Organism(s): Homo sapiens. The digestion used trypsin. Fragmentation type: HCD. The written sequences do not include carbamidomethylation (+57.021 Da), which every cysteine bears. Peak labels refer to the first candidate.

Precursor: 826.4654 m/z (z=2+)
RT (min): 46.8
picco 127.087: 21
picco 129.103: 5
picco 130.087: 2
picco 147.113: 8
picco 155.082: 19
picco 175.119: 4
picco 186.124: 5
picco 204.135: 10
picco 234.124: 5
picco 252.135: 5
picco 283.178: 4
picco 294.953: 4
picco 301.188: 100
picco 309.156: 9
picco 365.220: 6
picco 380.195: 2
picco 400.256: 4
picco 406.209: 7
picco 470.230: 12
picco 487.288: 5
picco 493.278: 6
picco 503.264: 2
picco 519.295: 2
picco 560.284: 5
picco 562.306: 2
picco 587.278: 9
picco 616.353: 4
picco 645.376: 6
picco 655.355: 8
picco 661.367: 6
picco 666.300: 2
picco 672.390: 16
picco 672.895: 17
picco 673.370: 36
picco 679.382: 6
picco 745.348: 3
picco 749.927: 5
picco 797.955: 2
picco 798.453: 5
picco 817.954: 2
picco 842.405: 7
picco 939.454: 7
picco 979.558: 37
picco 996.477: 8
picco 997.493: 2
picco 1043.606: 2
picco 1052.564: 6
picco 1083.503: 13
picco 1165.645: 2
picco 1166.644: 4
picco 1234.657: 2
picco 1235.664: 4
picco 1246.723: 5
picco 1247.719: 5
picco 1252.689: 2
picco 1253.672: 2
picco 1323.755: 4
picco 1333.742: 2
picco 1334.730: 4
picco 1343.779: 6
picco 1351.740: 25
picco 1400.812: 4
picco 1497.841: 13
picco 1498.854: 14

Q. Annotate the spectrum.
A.
ion	m/z
y3	301.188
y11	979.558
b8	673.370
b16	1351.740
a2	127.087
b2	155.082
y15++ iso1	672.895
y15++	672.390
y17 iso1	1498.854
y17	1497.841
y2	204.135
b4	309.156
b8-H2O	655.355
y1	147.113
b5	406.209
b13	1052.564
a8	645.376
y15	1343.779
internal PGPAGI	493.278
internal PPGI	365.220
b3	252.135
y1-H2O	129.103
b7	560.284
y14 iso1	1247.719
y5	487.288
y2-H2O	186.124
b3-H2O	234.124
y14	1246.723
y3-H2O	283.178
y4	400.256
b14	1165.645
b6	503.264
internal PGPPGI	519.295
internal PGPAG	380.195
y18++	797.955
b15-H2O	1234.657
b16-H2O	1333.742
y1-NH3	130.087
precursor-NH3++	817.954

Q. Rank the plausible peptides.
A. GPPGPPGIPGPAGISVPGK
Match confidence: 99%
Competing matches: n/a

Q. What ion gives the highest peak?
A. The peak at m/z 301.188 is the ion y3, which here means the last 3 residues (PGK), charge 1+.

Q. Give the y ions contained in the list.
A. y1, y2, y3, y4, y5, y11, y14, y15, y17 and y18.

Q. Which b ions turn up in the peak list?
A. b2, b3, b4, b5, b6, b7, b8, b13, b14 and b16.

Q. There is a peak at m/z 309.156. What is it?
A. Peak at m/z 309.156, assigned b4: the first 4 residues (GPPG), charge 1+.